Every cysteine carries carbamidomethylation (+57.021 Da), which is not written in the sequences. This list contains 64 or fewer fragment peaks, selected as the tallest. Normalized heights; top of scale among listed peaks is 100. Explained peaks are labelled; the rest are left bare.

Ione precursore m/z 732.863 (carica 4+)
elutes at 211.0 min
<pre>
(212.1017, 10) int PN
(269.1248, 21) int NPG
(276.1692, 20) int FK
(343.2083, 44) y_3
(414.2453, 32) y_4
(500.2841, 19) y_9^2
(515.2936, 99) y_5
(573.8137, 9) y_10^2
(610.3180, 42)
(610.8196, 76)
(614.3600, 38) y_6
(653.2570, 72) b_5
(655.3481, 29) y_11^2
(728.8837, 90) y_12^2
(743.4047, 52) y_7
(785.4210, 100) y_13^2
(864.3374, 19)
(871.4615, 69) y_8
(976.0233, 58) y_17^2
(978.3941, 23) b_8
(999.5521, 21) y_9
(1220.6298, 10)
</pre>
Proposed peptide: MKDYDPNNPGNILFYFKQEVTAPAR - 0.99
Molecular formula: C133H198N34O39S
Precursor neutral mass: 2927.423 Da
Order not fixed by the main ion series: M1-D5, P6-N8, P9-I12, P23-R25

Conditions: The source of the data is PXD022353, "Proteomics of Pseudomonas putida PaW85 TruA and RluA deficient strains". The sample under study is from Pseudomonas putida KT2440. The sample: strain: PaW85 (KT2440 isogenic); material: whole cells; genotype: truA deletion; medium: M9 glucose + casamino acids; time: mid-log phase. Peptides were produced with trypsin as the protease. Acquisition instrument: LTQ Orbitrap XL.